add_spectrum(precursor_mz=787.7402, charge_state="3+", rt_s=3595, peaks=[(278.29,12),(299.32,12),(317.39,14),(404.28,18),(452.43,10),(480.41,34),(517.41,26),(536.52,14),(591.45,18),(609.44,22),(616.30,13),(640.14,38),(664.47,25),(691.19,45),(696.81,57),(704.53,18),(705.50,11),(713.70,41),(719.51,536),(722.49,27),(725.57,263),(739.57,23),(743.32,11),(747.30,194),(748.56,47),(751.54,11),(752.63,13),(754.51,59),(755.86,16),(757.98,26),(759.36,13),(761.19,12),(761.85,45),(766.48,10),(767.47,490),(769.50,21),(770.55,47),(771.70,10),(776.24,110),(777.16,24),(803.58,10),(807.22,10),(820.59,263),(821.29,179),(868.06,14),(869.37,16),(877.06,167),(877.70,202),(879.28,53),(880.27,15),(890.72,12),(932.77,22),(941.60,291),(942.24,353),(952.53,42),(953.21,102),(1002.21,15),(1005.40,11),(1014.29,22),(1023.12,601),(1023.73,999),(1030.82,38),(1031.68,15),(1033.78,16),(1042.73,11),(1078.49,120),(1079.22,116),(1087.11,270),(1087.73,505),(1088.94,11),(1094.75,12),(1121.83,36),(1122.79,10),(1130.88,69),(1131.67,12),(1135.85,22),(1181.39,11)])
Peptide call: TSQYELFTLTTWLLKEEMK - 0.99
Mods: none
Elemental formula: C109H169N23O33S
Theoretical neutral mass: 2360.1974 Da
Error: +0.6 ppm
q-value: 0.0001
From protein: fructose-bisphosphatase (CHLRE_12g510650v5, A8IKQ0)
Species: Chlamydomonas reinhardtii
Order taken from the database: T8-L9, T10-L14, K15-K19
Marked peaks:
ion	m/z
y16++	1023.12
y15++	941.60
y17++	1087.11
y13++	820.59
y12++	747.30
y14++	877.06
y17-H2O++ or y17-NH3++	1078.49
y18++	1130.88
b8-H2O+	952.53
y10++	640.14
b6+	722.49
y5+	664.47
b5+	609.44

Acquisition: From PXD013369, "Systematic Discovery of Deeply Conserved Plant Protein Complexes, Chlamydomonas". The material is from Chlamydomonas reinhardtii. The digestion used trypsin. Tandem mass spectra were obtained by CID. Fragment tolerance: 0.5 m/z.